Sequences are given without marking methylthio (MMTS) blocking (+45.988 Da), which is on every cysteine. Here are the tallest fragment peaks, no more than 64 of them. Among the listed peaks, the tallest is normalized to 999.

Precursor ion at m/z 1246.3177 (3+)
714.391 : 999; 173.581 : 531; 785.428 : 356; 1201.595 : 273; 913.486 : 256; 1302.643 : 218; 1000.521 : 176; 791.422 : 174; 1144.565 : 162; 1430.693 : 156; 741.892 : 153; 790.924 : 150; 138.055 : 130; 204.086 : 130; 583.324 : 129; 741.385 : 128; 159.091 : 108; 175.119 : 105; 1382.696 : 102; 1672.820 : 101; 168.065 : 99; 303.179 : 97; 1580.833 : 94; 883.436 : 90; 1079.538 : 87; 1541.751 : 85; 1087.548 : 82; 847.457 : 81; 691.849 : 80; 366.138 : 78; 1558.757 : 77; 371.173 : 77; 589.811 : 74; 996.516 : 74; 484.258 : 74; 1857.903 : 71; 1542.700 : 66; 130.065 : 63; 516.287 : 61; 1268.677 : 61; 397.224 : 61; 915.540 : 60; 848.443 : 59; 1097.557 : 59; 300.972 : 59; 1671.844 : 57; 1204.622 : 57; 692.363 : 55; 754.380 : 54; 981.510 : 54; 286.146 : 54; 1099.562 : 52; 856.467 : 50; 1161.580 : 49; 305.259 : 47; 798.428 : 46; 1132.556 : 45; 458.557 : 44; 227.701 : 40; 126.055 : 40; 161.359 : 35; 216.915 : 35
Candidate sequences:
1. SPWLVGNELTVADVVLWSVLQQTGGSSGAAPTNVQR [firm]
Precursor error: +2.5 ppm | Explained intensity: 55% | Bond coverage: 23 of 35 | Protein match: Aminoacyl tRNA synthase complex-interacting multifunctional protein 2 (Aimp2, Q8R010) | Residues: 266-301 | Organism: Mus musculus | Residues whose order the peaks leave open: S1-W3, G6-E8, V11-D13, L16-V19, P31-T32, N33-V34
Identified fragments: imm(W) 159.091, y1+ 175.119, y2+ 303.179, b3+ 371.173, int(PWL) 397.224, b4+ 484.258, y4+ 516.287, b5+ 583.324, y6+ 714.391, y7+ 785.428, y8+ 856.467, b8+ 883.436, y9+ 913.486, b9+ 996.516, y10+ 1000.521, y11+ 1087.548, b10+ 1097.557, y12+ 1144.565, y13+ 1201.595, y14+ 1302.643, b13+ 1382.696, y15+ 1430.693, y16+ 1558.757, b15+ 1580.833, y17+ 1671.844

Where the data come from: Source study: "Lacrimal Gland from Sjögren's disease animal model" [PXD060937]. Sample: Mus musculus. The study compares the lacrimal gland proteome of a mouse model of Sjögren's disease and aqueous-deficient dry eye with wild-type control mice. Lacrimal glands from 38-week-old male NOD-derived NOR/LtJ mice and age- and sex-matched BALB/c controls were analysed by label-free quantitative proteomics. Experimental condition: material: lacrimal gland; strain: BALB/c; health: healthy control; time: 38 weeks of age; extract: urea lysate, S-Trap tryptic digest. Proteolysis: trypsin. The mass spectrometer used was Orbitrap Fusion ETD, with HCD as the fragmentation method.